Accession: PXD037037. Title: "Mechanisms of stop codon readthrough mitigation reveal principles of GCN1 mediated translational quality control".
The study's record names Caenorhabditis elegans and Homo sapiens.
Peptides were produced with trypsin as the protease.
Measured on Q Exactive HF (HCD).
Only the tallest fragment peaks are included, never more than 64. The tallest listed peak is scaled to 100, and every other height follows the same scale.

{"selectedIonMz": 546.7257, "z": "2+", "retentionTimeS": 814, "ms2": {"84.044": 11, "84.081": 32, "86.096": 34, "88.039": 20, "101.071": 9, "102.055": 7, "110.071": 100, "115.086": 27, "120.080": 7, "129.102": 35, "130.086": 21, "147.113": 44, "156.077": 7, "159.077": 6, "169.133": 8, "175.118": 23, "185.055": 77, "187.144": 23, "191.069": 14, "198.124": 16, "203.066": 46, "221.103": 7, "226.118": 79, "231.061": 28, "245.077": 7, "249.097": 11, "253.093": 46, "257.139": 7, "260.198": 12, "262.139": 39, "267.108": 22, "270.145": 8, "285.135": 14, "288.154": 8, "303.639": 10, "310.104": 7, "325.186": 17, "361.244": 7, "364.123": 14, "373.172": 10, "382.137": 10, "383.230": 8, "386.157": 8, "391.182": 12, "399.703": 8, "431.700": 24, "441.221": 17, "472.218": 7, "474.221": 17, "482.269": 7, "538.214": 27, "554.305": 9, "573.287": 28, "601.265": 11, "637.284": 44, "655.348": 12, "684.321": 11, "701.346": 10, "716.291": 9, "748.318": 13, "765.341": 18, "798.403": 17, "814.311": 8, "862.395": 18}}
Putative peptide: DDPQVM[Oxidation]EDK (prob. 0.90)
Elemental formula: C43H69N11O20S; Species: Homo sapiens; Measured neutral mass: 1091.437 Da; Order not shown by the fragments: none
Fragment matches:
147.11  y1
262.14  y2
391.18  y3
538.21  y4
637.28  y5
765.34  y6
862.40  y7
431.70  y7^2
231.06  b2
129.10  y1-H2O
130.09  y1-NH3
373.17  y3-H2O
474.22  y4-CH4SO
573.29  y5-CH4SO
701.35  y6-CH4SO
748.32  y6-NH3
798.40  y7-CH4SO
399.70  y7-CH4SO^2
310.10  b3-H2O
88.04  a1
203.07  a2
325.19  int(PQV)
472.22  int(PQVM[Oxidation])
601.27  int(PQVM[Oxidation]E)
716.29  int(PQVM[Oxidation]ED)
84.04  imm. E-H2O
84.08  imm. K-NH3
101.07  imm. Q
102.06  imm. E